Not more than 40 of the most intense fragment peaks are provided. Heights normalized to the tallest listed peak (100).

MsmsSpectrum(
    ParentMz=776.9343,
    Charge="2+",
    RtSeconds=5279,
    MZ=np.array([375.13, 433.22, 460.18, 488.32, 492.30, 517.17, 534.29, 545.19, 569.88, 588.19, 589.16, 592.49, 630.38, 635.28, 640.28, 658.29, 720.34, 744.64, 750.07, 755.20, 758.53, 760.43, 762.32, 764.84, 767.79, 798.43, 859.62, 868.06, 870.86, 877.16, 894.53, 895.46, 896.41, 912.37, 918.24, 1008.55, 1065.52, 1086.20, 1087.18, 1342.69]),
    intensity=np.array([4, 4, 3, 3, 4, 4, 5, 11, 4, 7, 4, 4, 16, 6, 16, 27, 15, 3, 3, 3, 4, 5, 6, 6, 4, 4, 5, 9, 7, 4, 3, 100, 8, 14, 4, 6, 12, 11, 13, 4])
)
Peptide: LPGGYGLPYTTGK[+229.1629]
Match probability: 99%
Mods: a TMT 6/10/11-plex tag on K13 | Calculated mass: 1551.8500 Da | Explained intensity: 66% | Cleavages seen: 9 of 12 | Organism: Homo sapiens | Stretches of unproven order: G3-Y5, G12-K13
Fragment assignments: y2 at 433.22, a5 at 460.18, b5 at 488.32, y3 at 534.29, b6 at 545.19, a7 at 630.38, y4 at 635.28, b7-H2O at 640.28, b7 at 658.29, y12(2+) at 720.34, b8 at 755.20, precursor-H2O(2+) at 767.79, y5 at 798.43, y6 at 895.46, y6 M+1 at 896.41, y7 at 1008.55, y8 at 1065.52, y11 at 1342.69

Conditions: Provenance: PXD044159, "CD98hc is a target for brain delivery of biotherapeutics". The sample is from Homo sapiens. Proteins were subjected to digestion with trypsin. Mass spectrometer: Orbitrap Fusion. Fragmentation method: CID. Fragments were measured at unit resolution, so match them within 0.5 m/z.